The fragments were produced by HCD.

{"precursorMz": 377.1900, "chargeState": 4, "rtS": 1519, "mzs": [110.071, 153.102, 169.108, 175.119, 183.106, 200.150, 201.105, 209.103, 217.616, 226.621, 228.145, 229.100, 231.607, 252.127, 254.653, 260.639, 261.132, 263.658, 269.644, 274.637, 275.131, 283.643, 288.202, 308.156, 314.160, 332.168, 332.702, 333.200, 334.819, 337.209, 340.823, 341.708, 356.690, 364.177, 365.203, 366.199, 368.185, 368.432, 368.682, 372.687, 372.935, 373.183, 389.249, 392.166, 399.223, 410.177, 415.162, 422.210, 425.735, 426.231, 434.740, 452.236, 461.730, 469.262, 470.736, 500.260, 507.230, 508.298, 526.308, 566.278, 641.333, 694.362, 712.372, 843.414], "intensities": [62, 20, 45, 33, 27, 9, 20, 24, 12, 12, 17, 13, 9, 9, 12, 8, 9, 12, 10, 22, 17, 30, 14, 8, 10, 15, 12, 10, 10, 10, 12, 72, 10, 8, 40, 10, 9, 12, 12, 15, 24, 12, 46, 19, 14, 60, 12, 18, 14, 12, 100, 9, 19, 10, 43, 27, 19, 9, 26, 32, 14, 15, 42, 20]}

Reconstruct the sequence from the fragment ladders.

A neutral mass of 1504.731 Da follows from the precursor at m/z 377.1900 with charge 4+.

y fragments, read from the C-terminus, starting with one water and one proton (19.018):
y1 175.119: +156.101 = R
y2 288.202: +113.083 = L/I
y3 389.249: +101.047 = T
y4 526.308: +137.059 = H
y5 641.333: +115.025 = D
y6 712.372: +71.039 = A
y7 843.414: +131.042 = M
Difference between MH+ and the last y ion: 662.32 = unidentified residues

b-ion series, N-terminus onward, starting at 1.007 (a proton):
b2 228.145: +227.138 = a gap that may be A + R, or L/I + N, or Q + V (this step gives no order)
b3 365.203: +137.058 = H
b4 452.236: +87.033 = S
b5 566.278: +114.042 = N

The complement of y 843.414 lies 97.05 from b 566.278: P

Partial sequence: [227.138]HSNPMADHTLR. Mass does not tell L from I, so L stands for either.

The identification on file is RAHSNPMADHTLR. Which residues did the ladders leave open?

227.138: RA, 227.138 by calculation
Calculated mass 1504.732 Da; observed 1504.731 Da.

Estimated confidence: very strong
Assignments: 110.071 imm(H), 410.177 AHSN internal, 389.249 y3, 470.736 y8++, 712.372 y6, 365.203 b3, 175.119 y1, 566.278 b5, 283.643 b5++, 183.106 b3++, 526.308 y4, 209.103 AH internal, 372.935 parent-NH3++++, 274.637 b5-H2O++, 201.105 PM-CO internal, 843.414 y7, 461.730 y8-H2O++, 422.210 y7++, 275.131 b5-NH3++, 228.145 b2, 372.687 parent-H2O++++, 332.168 b6++, 694.362 y6-H2O, 641.333 y5, 288.202 y2, 229.100 PM internal, 226.621 b4++, 263.658 y4++, 373.183 parent-NH3++++ 13C, 217.616 b4-H2O++, 254.653 y4-H2O++, 415.162 PMAD internal, 356.690 y6++, 337.209 a3, 314.160 y8+++, 200.150 a2, 452.236 b4, 508.298 y4-H2O